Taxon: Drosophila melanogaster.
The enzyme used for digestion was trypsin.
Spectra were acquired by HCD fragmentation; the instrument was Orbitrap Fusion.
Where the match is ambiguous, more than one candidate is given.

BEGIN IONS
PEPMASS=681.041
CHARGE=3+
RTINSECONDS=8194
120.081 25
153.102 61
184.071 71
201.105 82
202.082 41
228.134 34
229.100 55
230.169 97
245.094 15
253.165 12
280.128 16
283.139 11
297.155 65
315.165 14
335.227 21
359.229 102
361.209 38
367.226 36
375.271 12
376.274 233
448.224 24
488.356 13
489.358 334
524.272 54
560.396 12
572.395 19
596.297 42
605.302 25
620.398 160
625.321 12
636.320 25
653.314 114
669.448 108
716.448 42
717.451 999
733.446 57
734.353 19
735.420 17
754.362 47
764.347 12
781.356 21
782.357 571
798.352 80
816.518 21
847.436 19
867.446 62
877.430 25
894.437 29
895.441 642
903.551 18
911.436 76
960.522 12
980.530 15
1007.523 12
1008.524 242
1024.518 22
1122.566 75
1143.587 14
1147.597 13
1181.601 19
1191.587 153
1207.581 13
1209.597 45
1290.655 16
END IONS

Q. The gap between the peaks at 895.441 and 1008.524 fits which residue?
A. Observed 113.083, residue mass 113.084, matched to leucine or isoleucine (L/I).

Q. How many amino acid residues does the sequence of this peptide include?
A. 13 residues long.

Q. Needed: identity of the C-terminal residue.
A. Residue: lysine (K).

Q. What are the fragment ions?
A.
376.274	y1 +K(tmt)
489.358	y2 +L
733.446	y4 +PM(ox)
367.226	y4^2
361.209	b1 +(tmt)-M
524.272	b2 +Y
653.314	b3 +E
782.357	b4 +E
895.441	b5 +L
1008.524	b6 +L
1122.566	b7 +N
1209.597	b8 +S
572.395	y3-64
669.448	y4-64
335.227	y4-64^2
764.347	b4-18
877.430	b5-18
1191.587	b8-18
1290.655	b9-18
625.321	a3
754.362	a4
867.446	a5
980.530	a6
1181.601	a8
184.071	internal NS-18
202.082	internal NS
228.134	internal LN
245.094	internal PM(ox)
297.155	internal LNS-18
315.165	internal LNS
230.169	tag ion

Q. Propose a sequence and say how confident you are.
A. (tmt)-MYEELLNSVPM(ox)LK(tmt) (95%)

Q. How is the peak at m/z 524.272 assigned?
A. Peak m/z 524.272 -> b2: the first 2 residues (MY), charge 1+.

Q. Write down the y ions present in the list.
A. y1, y2 and y4.